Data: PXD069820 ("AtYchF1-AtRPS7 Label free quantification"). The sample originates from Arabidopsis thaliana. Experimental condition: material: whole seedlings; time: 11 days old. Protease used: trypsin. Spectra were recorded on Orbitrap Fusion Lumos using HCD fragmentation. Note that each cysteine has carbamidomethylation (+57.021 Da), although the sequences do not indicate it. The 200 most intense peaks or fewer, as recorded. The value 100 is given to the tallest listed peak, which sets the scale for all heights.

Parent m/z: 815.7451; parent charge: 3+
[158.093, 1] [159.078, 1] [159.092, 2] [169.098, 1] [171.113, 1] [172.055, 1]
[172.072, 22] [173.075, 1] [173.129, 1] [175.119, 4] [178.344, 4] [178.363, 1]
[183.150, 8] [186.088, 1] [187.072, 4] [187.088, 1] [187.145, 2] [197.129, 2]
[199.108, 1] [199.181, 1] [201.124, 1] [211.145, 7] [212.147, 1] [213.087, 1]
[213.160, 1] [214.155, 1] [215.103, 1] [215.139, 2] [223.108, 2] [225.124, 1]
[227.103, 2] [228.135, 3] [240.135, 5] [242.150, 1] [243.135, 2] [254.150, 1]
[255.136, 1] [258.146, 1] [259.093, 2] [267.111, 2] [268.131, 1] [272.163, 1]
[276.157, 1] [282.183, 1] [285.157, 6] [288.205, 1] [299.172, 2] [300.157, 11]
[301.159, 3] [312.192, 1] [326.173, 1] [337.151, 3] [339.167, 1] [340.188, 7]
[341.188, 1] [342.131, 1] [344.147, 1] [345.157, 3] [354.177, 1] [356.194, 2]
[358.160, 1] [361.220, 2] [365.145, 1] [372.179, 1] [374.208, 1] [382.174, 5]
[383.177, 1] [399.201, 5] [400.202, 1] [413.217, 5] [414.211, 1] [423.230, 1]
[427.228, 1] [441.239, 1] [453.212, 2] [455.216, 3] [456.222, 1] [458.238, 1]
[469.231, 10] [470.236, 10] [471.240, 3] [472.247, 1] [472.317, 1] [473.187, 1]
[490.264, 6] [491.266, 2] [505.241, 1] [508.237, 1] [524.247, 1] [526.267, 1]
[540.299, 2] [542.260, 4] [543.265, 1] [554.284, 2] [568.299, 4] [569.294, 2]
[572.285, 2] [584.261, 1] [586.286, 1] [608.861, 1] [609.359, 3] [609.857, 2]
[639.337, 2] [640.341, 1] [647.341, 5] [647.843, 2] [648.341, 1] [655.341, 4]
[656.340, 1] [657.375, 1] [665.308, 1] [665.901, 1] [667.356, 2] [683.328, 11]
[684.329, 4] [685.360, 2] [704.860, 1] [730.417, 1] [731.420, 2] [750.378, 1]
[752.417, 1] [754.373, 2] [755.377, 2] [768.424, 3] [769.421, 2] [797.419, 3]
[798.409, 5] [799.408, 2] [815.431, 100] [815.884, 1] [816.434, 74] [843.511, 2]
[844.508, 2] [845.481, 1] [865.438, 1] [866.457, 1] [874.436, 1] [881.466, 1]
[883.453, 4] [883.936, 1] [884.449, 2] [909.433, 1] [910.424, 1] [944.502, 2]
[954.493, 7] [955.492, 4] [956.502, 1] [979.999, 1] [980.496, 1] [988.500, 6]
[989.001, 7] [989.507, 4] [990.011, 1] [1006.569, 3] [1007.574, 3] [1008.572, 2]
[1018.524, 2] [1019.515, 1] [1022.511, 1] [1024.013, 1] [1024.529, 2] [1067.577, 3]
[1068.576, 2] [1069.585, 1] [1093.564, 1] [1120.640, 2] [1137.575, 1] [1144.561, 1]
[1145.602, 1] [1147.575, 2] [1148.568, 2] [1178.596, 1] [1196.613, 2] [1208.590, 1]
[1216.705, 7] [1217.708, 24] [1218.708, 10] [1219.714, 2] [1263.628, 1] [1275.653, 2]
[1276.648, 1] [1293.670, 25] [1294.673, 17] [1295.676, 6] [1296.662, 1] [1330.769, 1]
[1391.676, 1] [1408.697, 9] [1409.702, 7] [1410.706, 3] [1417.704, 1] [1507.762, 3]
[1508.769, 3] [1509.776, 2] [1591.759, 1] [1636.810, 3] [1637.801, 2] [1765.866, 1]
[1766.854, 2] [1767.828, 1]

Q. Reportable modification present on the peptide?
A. Yes, this peptide carries carbamylation on the N-terminus.

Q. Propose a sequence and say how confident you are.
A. [Carbamyl]-QLNAPLEEVDPEIADIIEHEK, 90%

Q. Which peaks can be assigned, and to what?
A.
- y11, 1293.670
- b1, 172.072
- y11 isotope, 1294.673
- IAD internal, 300.157
- PLEEVD internal, 683.328
- b4, 470.236
- y8-NH3++, 469.231
- y12, 1408.697
- PL-CO internal, 183.150
- y12 isotope, 1409.702
- PLE internal, 340.188
- PL internal, 211.145
- y17++ isotope, 989.001
- y8, 954.493
- y17++, 988.500
- b2, 285.157
- y11 2nd isotope, 1295.676
- b3, 399.201
- y11++, 647.341
- b3-NH3, 382.174
- y3, 413.217
- y7, 883.453
- y8 isotope, 955.492
- y17++ 2nd isotope, 989.507
- y5, 655.341
- PLEEV internal, 568.299
- AD internal, 187.072
- y4, 542.260
- PLEEVD internal isotope, 684.329
- y6, 768.424
- LN internal, 228.135
- DPEI internal, 455.216
- y13 isotope, 1508.769
- y9, 1067.577
- y12 2nd isotope, 1410.706
- IAD internal isotope, 301.159
- y13, 1507.762
- y14, 1636.810
- b4 isotope, 471.240
- y14 isotope, 1637.801
- y11-H2O, 1275.653
- LNA internal, 299.172
- PEIADI internal, 639.337
- PE internal, 227.103
- EE internal, 259.093
- b4-NH3, 453.212
- y11++ isotope, 647.843
- LE-CO internal, 215.139
- y13 2nd isotope, 1509.776
- y7 isotope, 884.449
- y9 isotope, 1068.576
- EH internal, 267.111
- LE internal, 243.135
- y6 isotope, 769.421
- y10, 1196.613
- y15, 1765.866
- DPE internal, 342.131
- b2-NH3, 268.131
- y11++ 2nd isotope, 648.341
- b1 isotope, 173.075
- y8 2nd isotope, 956.502
- PLE internal isotope, 341.188
- y18++, 1024.013
- AP internal, 169.098
- LEE internal, 372.179
- EEV internal, 358.160
- y17++ 3rd isotope, 990.011
- LE-H2O internal, 225.124
- y11-H2O isotope, 1276.648
- PEIADI internal isotope, 640.341
- EVD internal, 344.147
- PE-CO internal, 199.108
- PL internal isotope, 212.147
- EEVD internal, 473.187
- b4 2nd isotope, 472.247
- y5 isotope, 656.340
- VD internal, 215.103
- y2-H2O, 258.146
- NA internal, 186.088
- y7-H2O, 865.438
- NA-CO internal, 158.093
- y15-H2O++, 874.436
- y2, 276.157
- y4-H2O, 524.247
- y4 isotope, 543.265
- b3 isotope, 400.202
- AD-CO internal, 159.078
- DPEI internal isotope, 456.222
- y12-NH3, 1391.676
- b9-H2O, 1019.515
- y20++, 1137.575
- APL internal, 282.183
- y12++, 704.860
- y10-H2O, 1178.596
- DP internal, 213.087
- y9 2nd isotope, 1069.585
- b3-NH3 isotope, 383.177

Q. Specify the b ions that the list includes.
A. b1, b2, b3 and b4.

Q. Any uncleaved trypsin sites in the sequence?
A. The peptide contains none.